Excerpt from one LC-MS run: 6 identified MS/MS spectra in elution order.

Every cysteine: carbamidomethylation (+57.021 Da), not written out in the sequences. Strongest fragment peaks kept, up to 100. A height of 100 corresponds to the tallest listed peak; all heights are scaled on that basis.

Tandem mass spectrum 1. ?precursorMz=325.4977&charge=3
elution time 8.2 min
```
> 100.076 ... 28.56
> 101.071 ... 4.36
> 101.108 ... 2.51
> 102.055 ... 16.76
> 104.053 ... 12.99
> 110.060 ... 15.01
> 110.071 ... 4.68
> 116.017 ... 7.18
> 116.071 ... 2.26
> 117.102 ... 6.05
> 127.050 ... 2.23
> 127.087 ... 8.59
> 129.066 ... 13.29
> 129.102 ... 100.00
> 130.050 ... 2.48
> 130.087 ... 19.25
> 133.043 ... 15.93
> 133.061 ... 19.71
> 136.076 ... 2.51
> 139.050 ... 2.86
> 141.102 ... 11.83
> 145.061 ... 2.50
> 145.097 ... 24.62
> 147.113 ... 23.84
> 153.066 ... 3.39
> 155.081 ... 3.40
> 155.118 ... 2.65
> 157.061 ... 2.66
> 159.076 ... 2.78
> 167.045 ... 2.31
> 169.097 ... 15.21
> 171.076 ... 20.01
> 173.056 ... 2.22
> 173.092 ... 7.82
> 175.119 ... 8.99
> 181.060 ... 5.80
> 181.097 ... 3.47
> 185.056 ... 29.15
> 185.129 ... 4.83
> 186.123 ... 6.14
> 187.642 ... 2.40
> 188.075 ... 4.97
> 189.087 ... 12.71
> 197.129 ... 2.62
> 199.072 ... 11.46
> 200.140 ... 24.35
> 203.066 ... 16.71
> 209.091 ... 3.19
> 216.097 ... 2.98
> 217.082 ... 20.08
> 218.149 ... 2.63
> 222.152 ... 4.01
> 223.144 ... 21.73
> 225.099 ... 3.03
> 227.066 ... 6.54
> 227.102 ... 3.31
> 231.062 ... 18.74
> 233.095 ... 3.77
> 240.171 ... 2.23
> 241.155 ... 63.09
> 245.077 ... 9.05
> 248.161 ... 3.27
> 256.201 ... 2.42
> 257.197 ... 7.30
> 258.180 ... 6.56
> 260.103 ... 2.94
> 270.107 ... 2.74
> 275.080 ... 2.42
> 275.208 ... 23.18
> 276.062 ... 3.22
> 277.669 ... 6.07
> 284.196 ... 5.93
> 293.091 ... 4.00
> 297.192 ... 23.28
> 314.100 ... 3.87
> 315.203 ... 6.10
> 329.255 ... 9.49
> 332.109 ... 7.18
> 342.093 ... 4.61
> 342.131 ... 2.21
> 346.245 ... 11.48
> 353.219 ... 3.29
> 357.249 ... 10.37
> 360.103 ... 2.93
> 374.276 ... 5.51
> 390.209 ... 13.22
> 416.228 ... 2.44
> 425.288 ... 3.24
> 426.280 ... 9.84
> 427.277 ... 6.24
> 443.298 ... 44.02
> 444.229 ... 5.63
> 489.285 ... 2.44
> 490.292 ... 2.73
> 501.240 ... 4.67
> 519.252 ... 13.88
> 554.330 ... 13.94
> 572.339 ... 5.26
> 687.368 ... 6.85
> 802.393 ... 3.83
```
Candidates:
* ATDDEPAKK	0.99
Modifications: none | Elemental formula: C40H67N11O17 | Organism: Drosophila melanogaster
Explained peaks: 129.102 -> y1-H2O+, 443.298 -> y4+, 145.097 -> a2+, 147.113 -> y1+, 297.192 -> PAK internal, 275.208 -> y2+, 130.087 -> y1-NH3+, 102.055 -> immonium E, 554.330 -> y5-H2O+, 346.245 -> y3+, 173.092 -> b2+, 257.197 -> y2-H2O+, 332.109 -> TDD internal, 687.368 -> y6+, 258.180 -> y2-NH3+, 277.669 -> y5-H2O++, 572.339 -> y5+, 342.093 -> DDE-H2O internal, 222.152 -> y4++, 314.100 -> TDD-H2O internal, 802.393 -> y7+, 155.081 -> b2-H2O+, 425.288 -> y4-H2O+, 360.103 -> DDE internal, 270.107 -> b3-H2O+, 101.108 -> immonium K, 342.131 -> DEP internal

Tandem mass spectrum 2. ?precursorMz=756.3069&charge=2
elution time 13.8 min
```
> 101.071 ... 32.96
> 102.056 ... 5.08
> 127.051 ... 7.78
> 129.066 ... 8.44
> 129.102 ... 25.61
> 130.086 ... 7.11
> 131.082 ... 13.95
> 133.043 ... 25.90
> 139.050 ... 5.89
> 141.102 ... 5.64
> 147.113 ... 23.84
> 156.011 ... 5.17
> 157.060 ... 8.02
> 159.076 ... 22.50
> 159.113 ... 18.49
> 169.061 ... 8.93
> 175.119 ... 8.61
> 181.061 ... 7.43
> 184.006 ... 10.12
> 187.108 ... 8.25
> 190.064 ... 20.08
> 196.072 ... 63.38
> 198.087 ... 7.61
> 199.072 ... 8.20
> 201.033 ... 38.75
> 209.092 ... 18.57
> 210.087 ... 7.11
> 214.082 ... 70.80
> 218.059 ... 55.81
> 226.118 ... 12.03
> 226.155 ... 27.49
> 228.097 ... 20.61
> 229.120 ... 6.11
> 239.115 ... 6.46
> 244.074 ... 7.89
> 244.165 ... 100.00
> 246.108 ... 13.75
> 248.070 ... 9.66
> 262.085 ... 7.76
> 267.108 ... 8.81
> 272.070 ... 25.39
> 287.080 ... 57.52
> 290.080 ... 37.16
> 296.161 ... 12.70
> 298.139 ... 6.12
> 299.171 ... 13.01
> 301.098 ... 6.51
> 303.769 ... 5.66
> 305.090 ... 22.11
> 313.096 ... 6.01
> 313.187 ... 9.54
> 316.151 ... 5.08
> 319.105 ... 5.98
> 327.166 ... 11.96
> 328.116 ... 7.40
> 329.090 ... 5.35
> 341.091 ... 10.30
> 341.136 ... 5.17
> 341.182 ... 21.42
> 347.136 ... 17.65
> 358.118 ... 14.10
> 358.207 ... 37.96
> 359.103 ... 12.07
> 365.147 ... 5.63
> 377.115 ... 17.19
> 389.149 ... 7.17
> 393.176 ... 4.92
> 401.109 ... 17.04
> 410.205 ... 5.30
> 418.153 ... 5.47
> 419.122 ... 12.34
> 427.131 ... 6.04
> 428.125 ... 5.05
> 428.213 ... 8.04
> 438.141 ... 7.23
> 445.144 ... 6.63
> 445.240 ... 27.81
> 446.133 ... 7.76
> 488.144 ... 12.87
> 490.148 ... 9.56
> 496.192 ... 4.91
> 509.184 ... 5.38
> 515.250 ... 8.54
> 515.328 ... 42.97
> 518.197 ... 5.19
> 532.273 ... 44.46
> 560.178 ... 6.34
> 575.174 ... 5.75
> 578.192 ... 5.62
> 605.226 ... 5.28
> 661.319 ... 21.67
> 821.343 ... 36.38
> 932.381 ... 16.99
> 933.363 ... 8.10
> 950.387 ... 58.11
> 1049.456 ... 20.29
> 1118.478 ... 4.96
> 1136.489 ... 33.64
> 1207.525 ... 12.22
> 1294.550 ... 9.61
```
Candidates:
* GCSASVECESSNPK	0.99
Modifications: only the fixed ones | Elemental formula: C57H94N18O26S2 | Organism: Drosophila melanogaster
Explained peaks: 244.165 -> y2+, 950.387 -> y8+, 287.080 -> b3-H2O+, 218.059 -> b2+, 532.273 -> y5+, 358.207 -> y3+, 290.080 -> EC internal, 821.343 -> y7+, 1136.489 -> y10+, 445.240 -> y4+, 226.155 -> y2-H2O+, 133.043 -> immonium C(cam), 129.102 -> y1-H2O+, 272.070 -> EC-H2O internal, 147.113 -> y1+, 159.076 -> SA internal, 305.090 -> b3+, 661.319 -> y6+, 341.182 -> y3-NH3+, 228.097 -> SAS-H2O internal, 1049.456 -> y9+, 190.064 -> a2+, 159.113 -> SV-CO internal, 377.115 -> CES internal, 401.109 -> ECE-H2O internal, 932.381 -> y8-H2O+, 358.118 -> b4-H2O+, 131.082 -> SA-CO internal, 246.108 -> SAS internal, 419.122 -> ECE internal, 1207.525 -> y11+, 359.103 -> CES-H2O internal, 248.070 -> CS internal, 1294.550 -> y12+, 515.250 -> y5-NH3+, 187.108 -> SV internal, 933.363 -> y8-NH3+, 428.213 -> y4-NH3+, 262.085 -> EC-CO internal, 389.149 -> VEC internal, 130.086 -> y1-NH3+, 301.098 -> CSA-H2O internal, 298.139 -> SVE-H2O internal, 229.120 -> VE internal, 319.105 -> CSA internal, 316.151 -> SVE internal, 102.056 -> immonium E, 1118.478 -> y10-H2O+

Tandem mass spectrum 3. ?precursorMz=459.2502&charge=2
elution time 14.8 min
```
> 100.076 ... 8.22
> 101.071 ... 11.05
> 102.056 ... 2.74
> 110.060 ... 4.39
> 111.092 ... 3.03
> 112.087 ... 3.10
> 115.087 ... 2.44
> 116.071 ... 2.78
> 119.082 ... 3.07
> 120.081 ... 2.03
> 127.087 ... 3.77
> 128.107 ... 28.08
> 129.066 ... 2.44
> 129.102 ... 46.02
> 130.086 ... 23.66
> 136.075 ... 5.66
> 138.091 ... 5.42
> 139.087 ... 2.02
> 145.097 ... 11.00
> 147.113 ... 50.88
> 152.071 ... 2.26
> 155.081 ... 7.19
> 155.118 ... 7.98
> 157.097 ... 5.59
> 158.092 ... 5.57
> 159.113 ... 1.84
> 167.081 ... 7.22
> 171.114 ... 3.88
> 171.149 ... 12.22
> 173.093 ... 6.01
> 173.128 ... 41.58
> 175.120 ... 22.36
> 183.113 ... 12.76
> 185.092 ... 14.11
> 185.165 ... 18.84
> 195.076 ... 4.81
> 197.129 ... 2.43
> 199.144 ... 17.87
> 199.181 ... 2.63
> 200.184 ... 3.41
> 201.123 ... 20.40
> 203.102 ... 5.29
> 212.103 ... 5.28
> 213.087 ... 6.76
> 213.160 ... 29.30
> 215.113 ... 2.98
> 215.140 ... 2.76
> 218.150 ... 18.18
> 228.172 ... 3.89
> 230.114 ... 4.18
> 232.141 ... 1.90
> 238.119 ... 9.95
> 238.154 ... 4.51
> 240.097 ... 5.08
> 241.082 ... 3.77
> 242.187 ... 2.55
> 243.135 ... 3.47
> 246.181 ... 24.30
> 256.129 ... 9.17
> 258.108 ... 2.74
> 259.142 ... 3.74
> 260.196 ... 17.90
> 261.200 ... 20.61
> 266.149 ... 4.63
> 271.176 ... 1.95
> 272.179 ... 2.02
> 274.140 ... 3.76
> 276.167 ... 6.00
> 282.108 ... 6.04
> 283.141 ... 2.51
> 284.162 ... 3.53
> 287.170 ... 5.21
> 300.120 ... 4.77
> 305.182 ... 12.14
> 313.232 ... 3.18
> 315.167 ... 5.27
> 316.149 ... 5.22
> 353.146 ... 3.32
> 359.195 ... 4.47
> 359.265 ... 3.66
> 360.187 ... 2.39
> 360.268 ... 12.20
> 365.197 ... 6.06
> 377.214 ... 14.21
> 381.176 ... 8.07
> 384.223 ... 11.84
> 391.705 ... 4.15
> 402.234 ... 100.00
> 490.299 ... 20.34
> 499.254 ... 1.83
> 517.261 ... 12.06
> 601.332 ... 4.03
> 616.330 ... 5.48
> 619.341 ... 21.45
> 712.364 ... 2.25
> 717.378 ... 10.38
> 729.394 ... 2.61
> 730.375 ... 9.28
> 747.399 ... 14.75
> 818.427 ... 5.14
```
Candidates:
* VTTVDPSAK	0.99
Modifications: none | Elemental formula: C39H68N10O15
Explained peaks: 402.234 -> y4+, 147.113 -> y1+, 129.102 -> y1-H2O+, 173.128 -> a2+, 130.086 -> y1-NH3+, 201.123 -> b2+, 218.150 -> y2+, 183.113 -> b2-H2O+, 305.182 -> y3+, 517.261 -> y5+, 384.223 -> y4-H2O+, 717.378 -> y7+, 238.119 -> PSA-H2O internal, 256.129 -> PSA internal, 282.108 -> DPS-H2O internal, 616.330 -> y6+, 316.149 -> TVD internal, 287.170 -> y3-H2O+, 818.427 -> y8+, 300.120 -> DPS internal, 359.195 -> y7++, 284.162 -> b3-H2O+, 499.254 -> y5-H2O+

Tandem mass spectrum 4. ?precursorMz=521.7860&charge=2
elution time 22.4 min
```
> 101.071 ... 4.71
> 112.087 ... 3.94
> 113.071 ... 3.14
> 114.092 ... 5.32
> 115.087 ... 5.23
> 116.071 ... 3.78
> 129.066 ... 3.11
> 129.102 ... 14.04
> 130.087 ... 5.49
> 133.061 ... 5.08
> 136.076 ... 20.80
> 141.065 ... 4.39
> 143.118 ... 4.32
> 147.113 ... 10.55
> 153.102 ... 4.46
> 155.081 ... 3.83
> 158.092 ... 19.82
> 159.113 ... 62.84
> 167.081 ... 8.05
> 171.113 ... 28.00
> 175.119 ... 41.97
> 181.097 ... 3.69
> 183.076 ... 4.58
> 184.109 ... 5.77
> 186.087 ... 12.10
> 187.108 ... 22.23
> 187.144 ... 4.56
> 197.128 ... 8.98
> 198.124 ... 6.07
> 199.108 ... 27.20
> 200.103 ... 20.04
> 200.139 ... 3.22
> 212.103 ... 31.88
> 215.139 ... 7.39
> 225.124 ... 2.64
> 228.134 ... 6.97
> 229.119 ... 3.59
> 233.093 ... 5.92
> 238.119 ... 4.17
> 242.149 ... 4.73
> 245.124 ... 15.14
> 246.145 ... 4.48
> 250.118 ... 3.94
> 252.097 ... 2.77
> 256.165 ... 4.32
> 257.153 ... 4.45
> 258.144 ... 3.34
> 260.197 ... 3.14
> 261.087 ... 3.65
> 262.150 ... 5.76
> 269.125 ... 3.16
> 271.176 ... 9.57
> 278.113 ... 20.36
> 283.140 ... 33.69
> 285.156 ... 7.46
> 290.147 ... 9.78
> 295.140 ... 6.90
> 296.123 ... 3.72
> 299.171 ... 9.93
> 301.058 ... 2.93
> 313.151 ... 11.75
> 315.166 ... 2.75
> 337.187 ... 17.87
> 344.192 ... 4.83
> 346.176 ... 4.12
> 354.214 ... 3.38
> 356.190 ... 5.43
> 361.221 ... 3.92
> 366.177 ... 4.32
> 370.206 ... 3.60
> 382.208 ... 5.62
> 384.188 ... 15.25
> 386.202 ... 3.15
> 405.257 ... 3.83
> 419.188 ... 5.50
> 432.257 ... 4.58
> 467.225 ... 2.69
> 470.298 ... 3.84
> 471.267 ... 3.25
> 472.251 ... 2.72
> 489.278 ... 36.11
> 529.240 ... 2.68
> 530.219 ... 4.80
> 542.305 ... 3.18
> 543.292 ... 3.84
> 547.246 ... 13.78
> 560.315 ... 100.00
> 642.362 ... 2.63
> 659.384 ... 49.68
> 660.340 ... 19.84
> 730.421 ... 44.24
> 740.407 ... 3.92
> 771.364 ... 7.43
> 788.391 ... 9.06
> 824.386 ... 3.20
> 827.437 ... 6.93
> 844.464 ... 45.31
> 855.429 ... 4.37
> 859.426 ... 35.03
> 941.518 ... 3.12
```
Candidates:
* TPNAVAGAVSR	0.99
Modifications: none | Elemental formula: C43H75N15O15
Explained peaks: 560.315 -> y6+, 159.113 -> VS-CO internal, 659.384 -> y7+, 844.464 -> y9+, 730.421 -> y8+, 175.119 -> y1+, 489.278 -> y5+, 283.140 -> PNA internal, 212.103 -> PN internal, 171.113 -> a2+, 199.108 -> b2+, 187.108 -> VS internal, 200.103 -> AGA internal, 158.092 -> y1-NH3+, 384.188 -> b4+, 245.124 -> y2-NH3+, 186.087 -> NA internal, 313.151 -> b3+, 299.171 -> AVAG internal, 285.156 -> a3+, 228.134 -> VAG internal, 827.437 -> y9-NH3+, 295.140 -> b3-H2O+, 184.109 -> PN-CO internal, 262.150 -> y2+, 382.208 -> PNAV internal, 356.190 -> a4+, 344.192 -> y3-NH3+, 242.149 -> AVA internal, 101.071 -> AG-CO internal, 432.257 -> y4+, 366.177 -> b4-H2O+, 112.087 -> immonium R-NH3, 361.221 -> y3+, 543.292 -> y6-NH3+, 296.123 -> b3-NH3+, 181.097 -> b2-H2O+, 258.144 -> AVS internal, 471.267 -> y10++, 542.305 -> y6-H2O+, 941.518 -> y10+, 129.066 -> AG internal, 315.166 -> GAVS internal, 472.251 -> y5-NH3+, 642.362 -> y7-NH3+

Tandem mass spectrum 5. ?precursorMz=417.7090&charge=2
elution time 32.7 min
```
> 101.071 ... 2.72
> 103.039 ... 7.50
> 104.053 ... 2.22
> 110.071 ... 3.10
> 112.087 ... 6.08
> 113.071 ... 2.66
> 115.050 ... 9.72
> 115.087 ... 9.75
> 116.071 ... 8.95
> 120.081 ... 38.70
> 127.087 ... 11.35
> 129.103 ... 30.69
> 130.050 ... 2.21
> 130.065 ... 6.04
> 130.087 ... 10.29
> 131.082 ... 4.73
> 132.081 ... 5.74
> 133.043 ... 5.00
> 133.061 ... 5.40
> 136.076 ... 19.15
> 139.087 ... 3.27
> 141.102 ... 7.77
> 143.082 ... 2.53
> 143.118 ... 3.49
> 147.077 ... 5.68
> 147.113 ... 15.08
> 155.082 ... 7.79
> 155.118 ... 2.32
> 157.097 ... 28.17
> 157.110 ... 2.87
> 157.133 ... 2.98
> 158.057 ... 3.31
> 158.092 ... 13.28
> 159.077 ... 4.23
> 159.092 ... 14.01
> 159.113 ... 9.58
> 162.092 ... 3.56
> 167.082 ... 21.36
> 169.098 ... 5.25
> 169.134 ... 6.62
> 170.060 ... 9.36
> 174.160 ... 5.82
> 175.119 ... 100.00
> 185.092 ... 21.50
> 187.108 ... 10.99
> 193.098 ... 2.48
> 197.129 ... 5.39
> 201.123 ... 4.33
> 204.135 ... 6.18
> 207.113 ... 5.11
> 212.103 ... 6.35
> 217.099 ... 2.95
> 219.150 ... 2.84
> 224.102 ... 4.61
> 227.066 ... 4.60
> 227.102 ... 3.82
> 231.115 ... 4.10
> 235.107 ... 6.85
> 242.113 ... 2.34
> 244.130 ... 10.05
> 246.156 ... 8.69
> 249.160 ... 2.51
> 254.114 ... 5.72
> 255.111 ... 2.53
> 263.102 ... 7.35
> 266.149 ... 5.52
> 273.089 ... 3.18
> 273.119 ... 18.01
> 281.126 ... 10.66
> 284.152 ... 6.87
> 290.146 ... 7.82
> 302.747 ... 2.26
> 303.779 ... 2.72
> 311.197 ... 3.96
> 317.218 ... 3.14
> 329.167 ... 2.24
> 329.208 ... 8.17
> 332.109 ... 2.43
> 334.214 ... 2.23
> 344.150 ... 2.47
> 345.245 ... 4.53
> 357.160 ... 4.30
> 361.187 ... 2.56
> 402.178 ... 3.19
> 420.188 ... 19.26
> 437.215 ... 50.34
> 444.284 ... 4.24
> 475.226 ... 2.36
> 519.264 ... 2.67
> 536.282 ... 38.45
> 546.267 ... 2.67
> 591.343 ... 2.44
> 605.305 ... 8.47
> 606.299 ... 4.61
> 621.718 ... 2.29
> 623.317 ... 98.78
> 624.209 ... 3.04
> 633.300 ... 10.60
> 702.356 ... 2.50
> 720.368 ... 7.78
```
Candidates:
* GGPSVFDR	0.99
Modifications: none | Elemental formula: C36H55N11O12
Explained peaks: 175.119 -> y1+, 623.317 -> y5+, 437.215 -> y3+, 120.081 -> immonium F, 536.282 -> y4+, 157.097 -> PS-CO internal, 185.092 -> PS internal, 167.082 -> PS-H2O internal, 420.188 -> y3-NH3+, 273.119 -> y2-NH3+, 158.092 -> y1-NH3+, 127.087 -> GP-CO internal, 187.108 -> SV internal, 281.126 -> b4-H2O+, 115.050 -> b2+, 159.113 -> SV-CO internal, 605.305 -> y5-H2O+, 290.146 -> y2+, 155.082 -> GP internal, 720.368 -> y6+, 263.102 -> FD internal, 235.107 -> FD-CO internal, 212.103 -> b3+, 112.087 -> immonium R-NH3, 169.098 -> SV-H2O internal, 224.102 -> GPS-H2O internal, 157.110 -> y1-H2O+, 702.356 -> y6-H2O+, 242.113 -> GPS internal

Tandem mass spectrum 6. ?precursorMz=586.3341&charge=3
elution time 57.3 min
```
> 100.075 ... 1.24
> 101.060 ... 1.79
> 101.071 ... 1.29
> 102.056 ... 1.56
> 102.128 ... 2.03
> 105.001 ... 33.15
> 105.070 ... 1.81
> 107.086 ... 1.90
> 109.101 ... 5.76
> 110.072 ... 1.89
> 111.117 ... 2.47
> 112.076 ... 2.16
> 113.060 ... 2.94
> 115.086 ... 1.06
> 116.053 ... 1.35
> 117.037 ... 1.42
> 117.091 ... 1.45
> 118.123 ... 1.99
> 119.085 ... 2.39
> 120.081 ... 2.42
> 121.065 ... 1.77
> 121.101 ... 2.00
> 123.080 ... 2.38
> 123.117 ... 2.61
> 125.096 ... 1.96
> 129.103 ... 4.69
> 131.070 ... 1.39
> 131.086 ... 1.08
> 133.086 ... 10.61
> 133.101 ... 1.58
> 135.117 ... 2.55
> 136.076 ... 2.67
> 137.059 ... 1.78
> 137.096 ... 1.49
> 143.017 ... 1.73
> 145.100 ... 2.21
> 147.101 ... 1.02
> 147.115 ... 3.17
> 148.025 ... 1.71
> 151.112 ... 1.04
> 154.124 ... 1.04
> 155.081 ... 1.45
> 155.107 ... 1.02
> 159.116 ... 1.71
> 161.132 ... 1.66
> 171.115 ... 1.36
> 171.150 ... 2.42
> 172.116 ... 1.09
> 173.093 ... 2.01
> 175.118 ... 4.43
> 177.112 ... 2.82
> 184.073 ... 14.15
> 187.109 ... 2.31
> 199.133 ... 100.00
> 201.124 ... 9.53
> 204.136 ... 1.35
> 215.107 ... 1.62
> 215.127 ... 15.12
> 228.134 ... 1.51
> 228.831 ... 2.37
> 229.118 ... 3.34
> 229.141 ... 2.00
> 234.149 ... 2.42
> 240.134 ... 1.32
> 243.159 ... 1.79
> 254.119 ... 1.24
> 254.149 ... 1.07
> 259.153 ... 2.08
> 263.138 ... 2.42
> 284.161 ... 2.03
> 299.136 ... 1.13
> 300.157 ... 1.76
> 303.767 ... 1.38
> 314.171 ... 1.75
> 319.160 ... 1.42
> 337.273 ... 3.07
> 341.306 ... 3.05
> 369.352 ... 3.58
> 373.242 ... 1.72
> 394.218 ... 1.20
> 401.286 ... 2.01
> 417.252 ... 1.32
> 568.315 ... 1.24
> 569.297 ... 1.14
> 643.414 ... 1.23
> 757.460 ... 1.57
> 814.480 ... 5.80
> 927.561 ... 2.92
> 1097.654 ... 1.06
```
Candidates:
* DLATASTGIIGNLELLR	0.90
Modifications: none | Elemental formula: C76H133N21O26 | Organism: Drosophila melanogaster
Explained peaks: 201.124 -> a2+, 814.480 -> y7+, 175.118 -> y1+, 229.118 -> b2+, 927.561 -> y8+, 401.286 -> y3+, 300.157 -> b3+, 757.460 -> y6+, 102.056 -> immonium E, 643.414 -> y5+, 1097.654 -> y10+

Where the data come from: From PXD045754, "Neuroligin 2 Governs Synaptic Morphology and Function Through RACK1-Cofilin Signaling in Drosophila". The sample was taken from Drosophila melanogaster. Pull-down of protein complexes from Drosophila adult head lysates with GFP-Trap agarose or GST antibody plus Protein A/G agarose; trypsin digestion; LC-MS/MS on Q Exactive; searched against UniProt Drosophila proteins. Sample conditions: extract: affinity pull-down. The peptides result from digestion with trypsin. Fragmentation by HCD; spectra measured on Q Exactive.